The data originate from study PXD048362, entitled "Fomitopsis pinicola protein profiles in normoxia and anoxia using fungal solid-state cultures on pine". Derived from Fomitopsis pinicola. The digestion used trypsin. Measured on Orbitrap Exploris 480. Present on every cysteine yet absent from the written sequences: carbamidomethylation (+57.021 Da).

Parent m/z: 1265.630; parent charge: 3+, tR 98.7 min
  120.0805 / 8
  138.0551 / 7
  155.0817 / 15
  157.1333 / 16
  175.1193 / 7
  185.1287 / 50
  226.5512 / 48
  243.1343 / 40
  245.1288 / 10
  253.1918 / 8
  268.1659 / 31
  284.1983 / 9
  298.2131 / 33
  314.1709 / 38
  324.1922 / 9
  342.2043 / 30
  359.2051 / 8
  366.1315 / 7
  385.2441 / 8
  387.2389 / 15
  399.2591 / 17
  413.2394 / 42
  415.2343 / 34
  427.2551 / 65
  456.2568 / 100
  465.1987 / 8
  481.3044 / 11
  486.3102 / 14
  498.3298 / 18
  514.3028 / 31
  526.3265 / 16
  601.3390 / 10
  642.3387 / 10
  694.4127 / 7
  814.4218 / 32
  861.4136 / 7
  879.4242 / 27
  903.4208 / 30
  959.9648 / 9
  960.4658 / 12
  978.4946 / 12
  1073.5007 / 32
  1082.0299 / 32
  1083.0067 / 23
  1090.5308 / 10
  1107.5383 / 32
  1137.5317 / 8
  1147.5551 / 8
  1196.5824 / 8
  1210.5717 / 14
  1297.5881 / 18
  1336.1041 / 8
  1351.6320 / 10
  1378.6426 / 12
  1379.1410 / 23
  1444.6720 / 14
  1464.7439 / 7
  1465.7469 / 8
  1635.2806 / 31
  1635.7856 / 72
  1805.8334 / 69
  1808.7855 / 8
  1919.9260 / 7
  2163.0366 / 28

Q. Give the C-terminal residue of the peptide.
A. That is arginine (R).

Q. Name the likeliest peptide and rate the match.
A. LALEVPGLFVSYDVEPFLPTYFSHGSDTAWPPSR (0.99)

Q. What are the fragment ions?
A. y4 456.26; y29²⁺ 13C 1635.79; y16 1805.83; b4 427.26; b2 185.13; int ALEV 413.24; int LE 243.13; int ALE 314.17; int PGLF 415.23; b3 298.21; y19²⁺ 1082.03; y7 814.42; y10 1073.50; int PGL 268.17; y29²⁺ 1635.28; int PGLFV 514.30; y16²⁺ 903.42; int LEV 342.20; y19 2163.04; y24²⁺ 13C 1379.14; y12 1297.59; a5 498.33; a4 399.26; b5 526.33; a2 157.13; int PG 155.08; y13 1444.67; y11 1210.57; y24²⁺ 1378.64; y17²⁺ 13C 960.47; y5 642.34; y2-NH3 245.13; int PGLFVS 601.34; y17²⁺ 959.96; int LEV-H2O 324.19; y3 359.21; y20-H2O²⁺ 1137.53; imm(F) 120.08; int VSYD 465.20; int SYD 366.13; y1 175.12

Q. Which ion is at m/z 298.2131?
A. The peak at m/z 298.2131 comes from b3, that is, the first 3 residues (LAL), charge 1+.

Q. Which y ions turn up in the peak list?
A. y1, y3, y4, y5, y7, y10, y11, y12, y13, y16, y17, y19, y24 and y29.

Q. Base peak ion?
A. m/z 456.2568, ion y4, the last 4 residues (PPSR), charge 1+.

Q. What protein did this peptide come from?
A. FAD-binding PCMH-type domain-containing protein (FOMPIDRAFT_83615, S8E0Q3, Fomitopsis schrenkii), residues 359 to 392.